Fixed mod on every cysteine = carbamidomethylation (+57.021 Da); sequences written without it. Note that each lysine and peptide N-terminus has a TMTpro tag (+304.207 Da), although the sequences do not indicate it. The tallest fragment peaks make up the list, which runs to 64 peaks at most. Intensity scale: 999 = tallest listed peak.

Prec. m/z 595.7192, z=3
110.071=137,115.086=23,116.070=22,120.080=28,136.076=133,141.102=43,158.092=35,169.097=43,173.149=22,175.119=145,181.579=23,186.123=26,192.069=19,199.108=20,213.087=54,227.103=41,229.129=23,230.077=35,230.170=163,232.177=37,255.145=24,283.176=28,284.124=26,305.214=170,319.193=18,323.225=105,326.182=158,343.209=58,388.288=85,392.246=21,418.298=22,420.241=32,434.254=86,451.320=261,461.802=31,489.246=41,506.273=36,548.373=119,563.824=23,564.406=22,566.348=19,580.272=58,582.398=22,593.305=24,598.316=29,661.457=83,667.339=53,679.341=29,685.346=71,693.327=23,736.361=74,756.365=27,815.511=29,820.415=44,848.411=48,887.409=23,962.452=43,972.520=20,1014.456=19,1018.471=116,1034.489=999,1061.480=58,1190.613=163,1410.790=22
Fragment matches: y1 +K (451.320), y2 +L (564.406), y3 +P (661.457), b3(2+) +KNA (461.802), tag ion (305.214)
Top candidate: KNATTPLK
Match confidence: 90%
Modifications: only the fixed ones
Chemical formula: C62[13C]21H144N14[15N]6O21
Error: +0.9 ppm
Backbone bonds with an ion: 4 of 7
Neutral mass: 1784.136 Da
Apparently also in the isolation window: MYSYPAR (2+, m/z 596.31): y1 (175.119), y3 (343.209), y4 (506.273), y5 (593.305), y6 (756.365)

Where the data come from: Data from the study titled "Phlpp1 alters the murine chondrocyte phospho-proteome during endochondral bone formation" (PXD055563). The sample material stems from Mus musculus. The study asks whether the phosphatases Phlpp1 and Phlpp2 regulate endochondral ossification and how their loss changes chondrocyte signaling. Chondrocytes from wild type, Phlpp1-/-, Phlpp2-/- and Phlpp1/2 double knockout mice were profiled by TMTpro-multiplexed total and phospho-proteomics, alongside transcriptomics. Sample conditions: material: chondrocytes; extract: total protein (unenriched); fraction: 08. Proteins were subjected to digestion with trypsin. The peptides were measured on Orbitrap Fusion Lumos.